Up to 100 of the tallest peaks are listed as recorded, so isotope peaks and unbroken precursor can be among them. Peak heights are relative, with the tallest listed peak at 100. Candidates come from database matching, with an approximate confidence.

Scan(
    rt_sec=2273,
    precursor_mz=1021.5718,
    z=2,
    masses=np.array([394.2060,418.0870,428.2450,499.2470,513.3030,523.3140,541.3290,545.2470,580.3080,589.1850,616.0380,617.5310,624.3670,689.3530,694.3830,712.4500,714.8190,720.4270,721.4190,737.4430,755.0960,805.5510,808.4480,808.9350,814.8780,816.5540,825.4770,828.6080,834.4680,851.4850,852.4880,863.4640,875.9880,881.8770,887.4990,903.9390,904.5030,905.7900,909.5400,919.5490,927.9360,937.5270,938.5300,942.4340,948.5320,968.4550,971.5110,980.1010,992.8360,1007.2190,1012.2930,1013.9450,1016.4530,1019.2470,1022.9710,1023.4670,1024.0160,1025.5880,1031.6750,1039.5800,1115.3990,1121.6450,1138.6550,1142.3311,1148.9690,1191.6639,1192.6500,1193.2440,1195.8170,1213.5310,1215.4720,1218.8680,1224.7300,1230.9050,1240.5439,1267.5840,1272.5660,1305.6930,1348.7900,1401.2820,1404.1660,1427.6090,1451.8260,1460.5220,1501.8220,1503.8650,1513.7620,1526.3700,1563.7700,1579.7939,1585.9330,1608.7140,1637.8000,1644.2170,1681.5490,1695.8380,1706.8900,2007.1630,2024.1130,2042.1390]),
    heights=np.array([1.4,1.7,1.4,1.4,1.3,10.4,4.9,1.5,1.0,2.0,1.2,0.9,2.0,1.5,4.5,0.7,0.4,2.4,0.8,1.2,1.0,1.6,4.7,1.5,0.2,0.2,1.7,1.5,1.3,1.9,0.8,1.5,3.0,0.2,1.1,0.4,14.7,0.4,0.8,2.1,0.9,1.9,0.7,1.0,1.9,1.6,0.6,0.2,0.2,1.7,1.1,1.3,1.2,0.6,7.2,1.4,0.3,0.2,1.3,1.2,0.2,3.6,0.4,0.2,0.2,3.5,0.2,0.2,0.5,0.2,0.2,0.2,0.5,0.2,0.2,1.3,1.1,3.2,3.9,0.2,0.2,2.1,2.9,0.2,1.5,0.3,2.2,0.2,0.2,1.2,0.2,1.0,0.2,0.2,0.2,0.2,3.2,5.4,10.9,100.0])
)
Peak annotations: 2042.1390 = precursor; 904.5030 = y8; 523.3140 = b5-18; 541.3290 = b5; 808.4480 = y15^2; 694.3830 = y6; 1348.7900 = b13; 1191.6639 = y11; 1305.6930 = y12; 720.4270 = b7-17; 851.4850 = b8; 1501.8220 = y14; 499.2470 = PVNST internal; 834.4680 = b8-17; 737.4430 = b7; 1039.5800 = b10; 887.4990 = y8-17; 852.4880 = b8 13C; 1138.6550 = b11; 1503.8650 = b15-17
Likeliest peptide: LIISNPVNSTVPITAEVFK, 90%
Mods: none | Calculated monoisotopic mass: 2041.1459 Da | Precursor mass error: -8.3 ppm | Backbone bonds with an ion: 7 of 18 | Observed mass: 2041.129 Da | Cleavage: one end was not made by the enzyme

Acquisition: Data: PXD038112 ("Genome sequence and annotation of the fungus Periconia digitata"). Sampled organism(s): Periconia digitata. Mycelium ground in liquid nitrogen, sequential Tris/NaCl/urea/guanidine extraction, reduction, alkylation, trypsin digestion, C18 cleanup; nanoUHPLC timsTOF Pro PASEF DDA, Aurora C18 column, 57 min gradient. Conditions of this sample: strain: Y3 (CNCM I-4278); material: mycelium. Peptides were generated by digestion with trypsin. MS instrument: timsTOF Pro.